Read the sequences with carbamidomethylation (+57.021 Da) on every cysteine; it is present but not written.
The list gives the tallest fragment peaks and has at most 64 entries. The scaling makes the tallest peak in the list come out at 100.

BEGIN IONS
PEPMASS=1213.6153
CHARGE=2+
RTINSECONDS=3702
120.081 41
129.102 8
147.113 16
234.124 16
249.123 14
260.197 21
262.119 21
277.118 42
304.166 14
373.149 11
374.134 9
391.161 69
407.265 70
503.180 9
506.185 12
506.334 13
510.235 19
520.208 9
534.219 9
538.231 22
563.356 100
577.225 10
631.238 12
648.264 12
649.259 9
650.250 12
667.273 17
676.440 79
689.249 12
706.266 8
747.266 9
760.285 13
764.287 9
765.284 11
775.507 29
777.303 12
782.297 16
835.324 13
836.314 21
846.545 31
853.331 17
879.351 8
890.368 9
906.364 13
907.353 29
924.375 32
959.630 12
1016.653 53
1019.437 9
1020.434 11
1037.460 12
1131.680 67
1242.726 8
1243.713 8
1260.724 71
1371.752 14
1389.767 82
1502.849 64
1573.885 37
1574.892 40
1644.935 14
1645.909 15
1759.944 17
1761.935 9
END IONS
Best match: FENFEDAALEEN(deam)GLAVIGVFLK
Probability correct: 99%
Modifications: deamidation on N12 | Explained intensity: 87% | Backbone bonds with an ion: 20 of 21 | Stretches of unproven order: F1-E2
Ion assignments:
  147.113 y1
  260.197 y2
  407.265 y3
  506.334 y4
  563.356 y5
  676.440 y6
  775.507 y7
  846.545 y8
  959.630 y9
  1016.653 y10
  1131.680 y11
  1260.724 y12
  1389.767 y13
  1502.849 y14
  1573.885 y15
  1644.935 y16
  1759.944 y17
  277.118 b2
  391.161 b3
  538.231 b4
  667.273 b5
  782.297 b6
  853.331 b7
  924.375 b8
  1037.460 b9
  129.102 y1-H2O
  1371.752 y13-H2O
  373.149 b3-H2O
  374.134 b3-NH3
  649.259 b5-H2O
  650.250 b5-NH3
  764.287 b6-H2O
  835.324 b7-H2O
  836.314 b7-NH3
  906.364 b8-H2O
  907.353 b8-NH3
  1020.434 b9-NH3
  249.123 a2
  510.235 a4
  234.124 internal-NF-CO
  262.119 internal-NF
  304.166 internal-GVF
  506.185 internal-NFED
  120.081 F immonium
  1574.892 y15 isotope

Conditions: Sample species: Homo sapiens. Proteins were proteolysed with trypsin. Peptide fragmentation: HCD.